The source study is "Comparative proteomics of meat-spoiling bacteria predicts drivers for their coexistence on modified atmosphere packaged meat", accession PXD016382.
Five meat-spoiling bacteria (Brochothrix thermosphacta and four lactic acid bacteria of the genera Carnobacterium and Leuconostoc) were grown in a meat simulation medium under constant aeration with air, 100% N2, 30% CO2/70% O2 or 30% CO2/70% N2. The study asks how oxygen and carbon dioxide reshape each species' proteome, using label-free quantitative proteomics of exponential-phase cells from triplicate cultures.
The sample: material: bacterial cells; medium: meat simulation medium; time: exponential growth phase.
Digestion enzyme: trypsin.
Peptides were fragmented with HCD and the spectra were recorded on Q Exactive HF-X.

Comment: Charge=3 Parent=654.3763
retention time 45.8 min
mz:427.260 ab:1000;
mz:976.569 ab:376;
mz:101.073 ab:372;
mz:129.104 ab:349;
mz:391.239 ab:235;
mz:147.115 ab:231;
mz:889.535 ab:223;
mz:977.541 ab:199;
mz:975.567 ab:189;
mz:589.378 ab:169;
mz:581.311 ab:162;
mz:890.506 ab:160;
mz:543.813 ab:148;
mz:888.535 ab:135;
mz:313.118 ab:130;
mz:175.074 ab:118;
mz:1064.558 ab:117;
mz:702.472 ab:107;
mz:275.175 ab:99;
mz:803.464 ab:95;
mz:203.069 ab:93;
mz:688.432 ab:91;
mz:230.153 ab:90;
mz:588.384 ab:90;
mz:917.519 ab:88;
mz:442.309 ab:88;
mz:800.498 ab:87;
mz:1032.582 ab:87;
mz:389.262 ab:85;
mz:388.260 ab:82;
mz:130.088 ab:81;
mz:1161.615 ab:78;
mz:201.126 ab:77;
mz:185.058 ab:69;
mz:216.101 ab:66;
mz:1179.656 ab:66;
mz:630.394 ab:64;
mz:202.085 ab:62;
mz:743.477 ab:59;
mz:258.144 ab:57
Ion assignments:
m/z 129.104: y1-H2O
m/z 130.088: y1-NH3
m/z 147.115: y1
m/z 230.153: b2
m/z 442.309: b4
m/z 581.311: y11^2+
m/z 630.394: b6
m/z 688.432: y6
m/z 743.477: b7
m/z 800.498: b8
m/z 803.464: y7
m/z 1064.558: y10
m/z 1161.615: y11
Peptide call: TKIVSTLGPSSSDVETIVK (prob. 99%)
Molecular formula: C85H149N21O31; Precursor mass error: +17.4 ppm; Bond coverage: 9 of 18; Species: Leuconostoc gelidum; Observed mass: 1960.107 Da; Residues whose order the peaks leave open: T1-K2, I3-V4, S5-T6, V14-V18